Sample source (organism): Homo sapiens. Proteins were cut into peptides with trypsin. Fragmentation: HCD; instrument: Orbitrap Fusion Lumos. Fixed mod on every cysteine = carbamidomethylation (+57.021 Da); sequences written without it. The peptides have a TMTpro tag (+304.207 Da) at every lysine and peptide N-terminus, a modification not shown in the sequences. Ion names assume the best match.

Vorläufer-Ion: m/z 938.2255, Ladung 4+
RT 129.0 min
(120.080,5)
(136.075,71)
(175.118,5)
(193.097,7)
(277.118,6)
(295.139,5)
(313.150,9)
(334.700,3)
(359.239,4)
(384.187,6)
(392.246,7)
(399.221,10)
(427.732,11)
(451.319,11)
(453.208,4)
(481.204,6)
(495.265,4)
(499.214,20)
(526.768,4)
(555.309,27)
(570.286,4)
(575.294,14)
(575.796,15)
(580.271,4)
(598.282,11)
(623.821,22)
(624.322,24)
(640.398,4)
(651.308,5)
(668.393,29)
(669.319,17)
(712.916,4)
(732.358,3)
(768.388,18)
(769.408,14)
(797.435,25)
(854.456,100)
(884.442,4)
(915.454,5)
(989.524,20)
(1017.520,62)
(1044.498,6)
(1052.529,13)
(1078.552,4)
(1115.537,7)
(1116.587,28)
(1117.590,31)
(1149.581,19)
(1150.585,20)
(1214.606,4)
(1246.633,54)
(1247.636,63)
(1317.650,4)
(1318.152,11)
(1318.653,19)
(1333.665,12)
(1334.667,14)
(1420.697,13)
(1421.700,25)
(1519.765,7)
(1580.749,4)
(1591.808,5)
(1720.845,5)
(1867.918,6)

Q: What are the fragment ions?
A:
| m/z | ion |
|---|---|
| 175.118 | y1+ +R |
| 359.239 | y3+ +AL |
| 769.408 | y6+ +LCH |
| 884.442 | y7+ +D |
| 1052.529 | y9+ +PA |
| 526.768 | y9++ |
| 1149.581 | y10+ +P |
| 575.294 | y10++ |
| 1246.633 | y11+ +P |
| 623.821 | y11++ |
| 1333.665 | y12+ +S |
| 1420.697 | y13+ +S |
| 1519.765 | y14+ +V |
| 1317.650 | y25++ |
| 392.246 | b1+ +S |
| 555.309 | b2+ +Y |
| 668.393 | b3+ +I |
| 797.435 | b4+ +E |
| 854.456 | b5+ +G |
| 1017.520 | b6+ +Y |
| 1116.587 | b7+ +V |
| 640.398 | a3+ |
| 989.524 | a6+ |
| 277.118 | internal-FE |
| 295.139 | internal-PSQ-H2O |
| 313.150 | internal-PSQ |
| 384.187 | internal-PSQA |
| 499.214 | internal-PSQAD |
| 598.282 | internal-PSQADV |
| 120.080 | imm. F |
| 136.075 | imm. Y |
| 575.796 | y10++ 13C |
| 624.322 | y11++ 13C |
| 1117.590 | b7+ 13C |
| 1150.585 | y10+ 13C |
| 1247.636 | y11+ 13C |
| 1318.152 | y25++ 13C |
| 1318.653 | y25++ 13C2 |
| 1334.667 | y12+ 13C |

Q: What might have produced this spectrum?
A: SYIEGYVPSQADVAVFEAVSSPPPADLCHALR - 99%

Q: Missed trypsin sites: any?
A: No missed cleavages.

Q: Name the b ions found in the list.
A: b1, b2, b3, b4, b5, b6 and b7.

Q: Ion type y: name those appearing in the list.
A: y1, y3, y6, y7, y9, y10, y11, y12, y13, y14 and y25.

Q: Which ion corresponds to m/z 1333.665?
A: m/z 1333.665, ion y12+, the last 12 residues (SPPPADLCHALR), charge 1+.